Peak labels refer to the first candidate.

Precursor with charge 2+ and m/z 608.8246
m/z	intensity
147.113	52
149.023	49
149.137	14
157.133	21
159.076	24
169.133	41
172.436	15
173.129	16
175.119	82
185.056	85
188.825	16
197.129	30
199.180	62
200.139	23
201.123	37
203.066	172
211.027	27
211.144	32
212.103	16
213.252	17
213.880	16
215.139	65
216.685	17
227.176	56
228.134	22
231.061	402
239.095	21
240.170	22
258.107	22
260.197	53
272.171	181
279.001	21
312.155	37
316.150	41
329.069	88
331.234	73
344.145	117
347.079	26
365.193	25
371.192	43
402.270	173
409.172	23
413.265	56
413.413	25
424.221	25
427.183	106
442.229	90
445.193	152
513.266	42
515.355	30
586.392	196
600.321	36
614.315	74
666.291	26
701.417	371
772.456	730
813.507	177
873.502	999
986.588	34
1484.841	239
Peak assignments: 175.119 -> y_1, 197.129 -> IT-H2O internal, 203.066 -> a_2, 215.139 -> IT internal, 231.061 -> b_2, 316.150 -> a_3, 344.145 -> b_3, 427.183 -> b_4-H2O, 445.193 -> b_4, 772.456 -> y_6, 873.502 -> y_7, 986.588 -> y_8
Leading candidate: DDITREVRGR (prob. 90%)
Mods: none
Formula: C48H85N19O18
Bonds covered: 4 of 9
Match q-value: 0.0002
Protein: Msx2-interacting protein (Spen, Q62504)
Residues: 222-231
Organism: Mus musculus
Observed mass: 1215.635 Da
Residues whose order the peaks leave open: R5-G9

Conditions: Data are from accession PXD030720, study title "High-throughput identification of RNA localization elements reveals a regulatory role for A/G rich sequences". Sample organism: Mus musculus. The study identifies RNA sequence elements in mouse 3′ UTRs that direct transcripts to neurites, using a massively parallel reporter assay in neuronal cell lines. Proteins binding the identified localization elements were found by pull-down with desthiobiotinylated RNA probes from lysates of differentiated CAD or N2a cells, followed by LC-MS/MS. Digestion enzyme: trypsin. The instrument used was Q Exactive HF. The peak lists were processed by MaxQuant, which moves fragments of known charge to their 1+ m/z.